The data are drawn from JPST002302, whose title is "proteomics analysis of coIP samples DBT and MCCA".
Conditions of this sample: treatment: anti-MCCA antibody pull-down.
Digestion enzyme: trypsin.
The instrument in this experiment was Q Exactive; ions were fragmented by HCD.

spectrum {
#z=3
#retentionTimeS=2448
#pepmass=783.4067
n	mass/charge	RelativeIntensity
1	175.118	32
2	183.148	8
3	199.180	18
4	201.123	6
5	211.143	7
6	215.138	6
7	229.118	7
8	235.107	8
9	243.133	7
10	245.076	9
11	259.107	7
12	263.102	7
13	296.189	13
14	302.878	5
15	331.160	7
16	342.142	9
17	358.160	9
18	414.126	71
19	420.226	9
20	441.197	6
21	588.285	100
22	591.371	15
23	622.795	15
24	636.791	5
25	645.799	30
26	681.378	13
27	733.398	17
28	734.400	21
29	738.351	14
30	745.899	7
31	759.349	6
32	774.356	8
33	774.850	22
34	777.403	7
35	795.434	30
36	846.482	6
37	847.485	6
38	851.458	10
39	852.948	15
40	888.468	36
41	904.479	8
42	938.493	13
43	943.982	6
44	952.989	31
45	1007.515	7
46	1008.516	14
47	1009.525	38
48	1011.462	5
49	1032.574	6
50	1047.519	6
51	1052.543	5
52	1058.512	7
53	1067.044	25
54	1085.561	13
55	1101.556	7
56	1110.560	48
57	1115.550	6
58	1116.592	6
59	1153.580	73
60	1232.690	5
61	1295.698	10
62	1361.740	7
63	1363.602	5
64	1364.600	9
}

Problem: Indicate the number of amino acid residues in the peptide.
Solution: Its length is 20 residues.

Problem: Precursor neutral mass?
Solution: The value is 2347.198 Da, the product of (m/z − 1.00728) and 3.

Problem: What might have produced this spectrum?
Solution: KSDLEAN(deam)VEALIQETDFLRR
How sure: 0.99
Next best: n/a

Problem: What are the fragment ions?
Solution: 175.118 y1, 201.123 int. DL-CO, 215.138 int. LE-CO, 229.118 int. DL, 235.107 int. DF-CO, 243.133 int. LE, 263.102 int. DF, 296.189 y4^2+, 331.160 b3, 358.160 int. DLE, 591.371 y4, 681.378 y11^2+, 745.899 y12^2+, 759.349 b7, 777.403 parent-H2O^3+, 795.434 y13^2+, 852.948 y14^2+, 888.468 y15^2+, 943.982 y16-H2O^2+, 952.989 y16^2+, 1009.525 y17^2+, 1047.519 y8-NH3, 1067.044 y18^2+, 1101.556 y19-H2O^2+, 1110.560 y19^2+, 1153.580 b11-H2O, 1361.740 y11

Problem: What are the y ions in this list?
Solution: y1, y4, y11, y12, y13, y14, y15, y16, y17, y18 and y19.

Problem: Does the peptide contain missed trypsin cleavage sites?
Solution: Uncut after K1 and R19; total 2.

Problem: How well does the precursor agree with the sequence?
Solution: Using the theoretical m/z of 783.4079, one obtains an error of -1.6 ppm.

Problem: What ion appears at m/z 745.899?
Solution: m/z 745.899 is identified as y12^2+, representing the last 12 residues (EALIQETDFLRR), charge 2+.